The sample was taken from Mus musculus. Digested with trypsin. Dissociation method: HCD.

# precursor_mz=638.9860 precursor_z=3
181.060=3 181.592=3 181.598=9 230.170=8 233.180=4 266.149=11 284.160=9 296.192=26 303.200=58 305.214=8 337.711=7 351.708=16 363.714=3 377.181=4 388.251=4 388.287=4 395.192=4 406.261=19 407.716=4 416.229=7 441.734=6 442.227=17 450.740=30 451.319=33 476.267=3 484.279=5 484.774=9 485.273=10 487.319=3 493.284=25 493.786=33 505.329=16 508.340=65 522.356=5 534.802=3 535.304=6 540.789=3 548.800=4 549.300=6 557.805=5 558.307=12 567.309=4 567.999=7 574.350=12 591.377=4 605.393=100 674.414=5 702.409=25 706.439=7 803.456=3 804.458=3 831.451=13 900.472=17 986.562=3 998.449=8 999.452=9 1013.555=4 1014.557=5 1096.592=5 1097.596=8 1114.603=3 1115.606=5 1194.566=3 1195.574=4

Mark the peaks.
mz,ion
451.32,y1 +K(tmtpro)
508.34,y2 +G
605.39,y3 +P
303.20,y3^2+
706.44,y4 +T
406.26,b1 +(tmtpro)-T
505.33,b2 +V
487.32,b2-18
574.35,b3-98
702.41,b4-98
831.45,b5-98
998.45,b6-98
305.21,cleaved tag
999.45,b6-98 iso1

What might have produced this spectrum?
(tmtpro)-TVS(ph)QES(ph)LTPGK(tmtpro) [98%]

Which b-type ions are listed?
b1 and b2.

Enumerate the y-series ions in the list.
y1, y2, y3 and y4.

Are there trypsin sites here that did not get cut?
Count: 0.

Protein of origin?
Nexilin (Nexn, Q7TPW1), residues 294 to 304.